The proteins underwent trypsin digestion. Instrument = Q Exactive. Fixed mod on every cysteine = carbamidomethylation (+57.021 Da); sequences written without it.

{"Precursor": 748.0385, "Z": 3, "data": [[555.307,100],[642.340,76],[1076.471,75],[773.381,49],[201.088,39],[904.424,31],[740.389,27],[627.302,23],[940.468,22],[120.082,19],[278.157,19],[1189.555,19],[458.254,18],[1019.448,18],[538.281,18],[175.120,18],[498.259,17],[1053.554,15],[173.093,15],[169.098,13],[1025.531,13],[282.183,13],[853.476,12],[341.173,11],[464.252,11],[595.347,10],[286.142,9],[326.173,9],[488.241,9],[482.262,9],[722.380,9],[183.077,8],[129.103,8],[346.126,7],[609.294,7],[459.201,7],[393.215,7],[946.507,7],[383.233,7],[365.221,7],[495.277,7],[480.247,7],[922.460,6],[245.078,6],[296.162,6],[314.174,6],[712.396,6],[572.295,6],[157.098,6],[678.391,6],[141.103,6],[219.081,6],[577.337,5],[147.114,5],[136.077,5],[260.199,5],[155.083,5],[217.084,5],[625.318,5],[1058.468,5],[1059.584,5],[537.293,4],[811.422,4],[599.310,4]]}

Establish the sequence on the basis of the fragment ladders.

The precursor m/z of 748.0385 at charge 3+ translates to a neutral mass of 2241.094 Da.

Reading the y ions from the C-terminus, with water plus a proton (19.018) as the start:
y1 175.120: +156.102 = R
y3 458.254: +283.134 = perhaps P + W (order unknown)
y4 555.307: +97.053 = P
y5 642.340: +87.033 = S
y6 773.381: +131.041 = M
y7 904.424: +131.043 = M
y8 1019.448: +115.024 = D
y9 1076.471: +57.023 = G
y10 1189.555: +113.084 = L/I
Subtract the last y ion from the whole peptide (MH+): 1052.55 = a gap, left open

From the N-terminus, the b series, with one proton (1.007) as its origin:
b2 201.088: +200.081 = perhaps A + E (order unknown)
b3 314.174: +113.086 = L/I
b5 482.262: +168.088 = perhaps A + P (order unknown)
b6 595.347: +113.085 = L/I
b8 811.422: +216.075 = perhaps D + T, or E + S (order unknown)
b9 940.468: +129.046 = E
b10 1053.554: +113.086 = L/I

Sequence with mass gaps: [200.081 Da]L[168.088 Da]L[216.075 Da]ELLGDMMSP[283.134 Da]R. L = Leu or Ile.

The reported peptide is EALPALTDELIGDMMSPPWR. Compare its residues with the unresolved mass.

Gap 200.081 -> EA (200.080)
Gap 168.088 -> PA (168.090)
Gap 216.075 -> TD (216.075)
Gap 283.134 -> PW (283.132)
Peptide mass: 2241.081 Da (calculated).

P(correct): 99%
Ions assigned: 175.12 = y1, 458.25 = y3, 555.31 = y4, 278.16 = y4 2+, 642.34 = y5, 773.38 = y6, 904.42 = y7, 1019.45 = y8, 1076.47 = y9, 1189.56 = y10, 201.09 = b2, 314.17 = b3, 482.26 = b5, 595.35 = b6, 811.42 = b8, 940.47 = b9, 1053.55 = b10, 537.29 = y4-H2O, 538.28 = y4-NH3, 625.32 = y5-NH3, 1058.47 = y9-H2O, 183.08 = b2-H2O, 296.16 = b3-H2O, 393.22 = b4-H2O, 464.25 = b5-H2O, 577.34 = b6-H2O, 678.39 = b7-H2O, 922.46 = b9-H2O, 173.09 = a2, 141.10 = PA-CO internal, 169.10 = PA internal, 217.08 = TD internal, 219.08 = MS internal, 245.08 = DE internal, 282.18 = ALP internal, 286.14 = IGD internal, 346.13 = TDE internal, 383.23 = PALT internal, 498.26 = PALTD internal, 627.30 = PALTDE internal